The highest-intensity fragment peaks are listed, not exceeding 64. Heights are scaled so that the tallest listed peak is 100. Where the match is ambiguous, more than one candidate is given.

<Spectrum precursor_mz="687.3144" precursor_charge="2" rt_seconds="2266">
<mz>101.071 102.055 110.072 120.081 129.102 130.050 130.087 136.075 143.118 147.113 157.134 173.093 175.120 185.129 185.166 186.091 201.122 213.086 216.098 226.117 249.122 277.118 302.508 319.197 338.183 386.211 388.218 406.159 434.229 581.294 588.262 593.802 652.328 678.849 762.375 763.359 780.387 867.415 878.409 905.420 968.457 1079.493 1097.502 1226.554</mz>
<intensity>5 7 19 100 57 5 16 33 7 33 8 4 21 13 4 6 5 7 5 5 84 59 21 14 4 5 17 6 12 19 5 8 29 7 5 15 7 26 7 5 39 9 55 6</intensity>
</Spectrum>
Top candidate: FEETSQAFDTAK
Conf.: 99%
Modified residues: none; Chemical formula: C60H88N14O23; Mass error: -0.3 ppm; Intensity explained: 75%; Stretches of unproven order: T10-A11
Interpreted peaks:
101.071 → Q immonium
102.055 → E immonium
120.081 → F immonium
129.102 → y(1)-H2O
130.087 → y(1)-NH3
147.113 → y(1)
173.093 → int. TA
201.122 → y(2)-NH3
216.098 → int. SQ
249.122 → a(2)
277.118 → b(2)
319.197 → y(3)
406.159 → b(3)
434.229 → y(4)
581.294 → y(5)
652.328 → y(6)
762.375 → y(7)-H2O
763.359 → y(7)-NH3
780.387 → y(7)
867.415 → y(8)
968.457 → y(9)
1079.493 → y(10)-H2O
1097.502 → y(10)
1226.554 → y(11)

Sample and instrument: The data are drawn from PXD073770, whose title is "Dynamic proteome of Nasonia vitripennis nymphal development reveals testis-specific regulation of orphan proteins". Species of origin: Nasonia vitripennis. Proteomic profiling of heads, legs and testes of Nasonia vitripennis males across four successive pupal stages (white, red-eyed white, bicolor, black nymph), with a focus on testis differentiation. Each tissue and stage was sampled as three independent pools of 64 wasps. Protease: trypsin. Acquisition instrument: Q Exactive HF.